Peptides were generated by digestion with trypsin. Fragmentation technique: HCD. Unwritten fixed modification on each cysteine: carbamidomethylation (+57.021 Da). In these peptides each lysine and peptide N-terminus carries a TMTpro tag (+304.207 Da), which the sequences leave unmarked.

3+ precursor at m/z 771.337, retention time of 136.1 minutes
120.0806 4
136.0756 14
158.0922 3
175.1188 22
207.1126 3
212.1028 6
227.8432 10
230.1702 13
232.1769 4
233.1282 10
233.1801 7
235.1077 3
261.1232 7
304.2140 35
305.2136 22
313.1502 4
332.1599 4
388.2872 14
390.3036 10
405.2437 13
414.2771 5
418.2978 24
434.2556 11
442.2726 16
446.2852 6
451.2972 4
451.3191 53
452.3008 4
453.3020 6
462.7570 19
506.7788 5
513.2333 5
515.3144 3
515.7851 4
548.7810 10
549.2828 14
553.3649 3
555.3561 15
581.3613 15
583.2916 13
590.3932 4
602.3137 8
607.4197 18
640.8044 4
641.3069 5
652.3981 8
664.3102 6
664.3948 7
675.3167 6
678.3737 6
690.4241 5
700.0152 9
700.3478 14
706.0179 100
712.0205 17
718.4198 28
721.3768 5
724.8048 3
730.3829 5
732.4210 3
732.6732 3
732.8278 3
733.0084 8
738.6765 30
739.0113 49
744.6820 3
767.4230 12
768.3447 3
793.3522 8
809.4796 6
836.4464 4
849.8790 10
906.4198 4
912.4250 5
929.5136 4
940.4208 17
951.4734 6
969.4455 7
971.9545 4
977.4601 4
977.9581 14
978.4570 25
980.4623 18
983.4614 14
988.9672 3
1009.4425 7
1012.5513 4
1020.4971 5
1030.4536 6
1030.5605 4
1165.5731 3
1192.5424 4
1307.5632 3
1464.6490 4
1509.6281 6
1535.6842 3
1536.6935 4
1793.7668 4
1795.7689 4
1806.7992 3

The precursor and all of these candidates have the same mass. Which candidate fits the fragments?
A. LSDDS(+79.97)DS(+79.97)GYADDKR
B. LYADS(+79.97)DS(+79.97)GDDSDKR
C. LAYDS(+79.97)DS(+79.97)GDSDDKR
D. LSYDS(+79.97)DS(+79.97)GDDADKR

Answer: B

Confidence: confident
Annotated peaks:
ion	m/z
immonium Y	136.0756
y1-NH3	158.0922
y1	175.1188
y2++	304.2140
whole tag	305.2136
a1	390.3036
y4++	405.2437
b1	418.2978
y5++	462.7570
y7++	548.7810
y7++ isotope	549.2828
a2	553.3649
b2	581.3613
y8-H3PO4++	583.2916
y2-NH3	590.3932
y2	607.4197
y9-H3PO4++	640.8044
y9-H3PO4++ isotope	641.3069
b3	652.3981
prec-H3PO4+++	738.6765
prec-H3PO4+++ isotope	739.0113
b4	767.4230
y4	809.4796
b5-H3PO4	836.4464
b6-H3PO4	951.4734
y8-H3PO4	1165.5731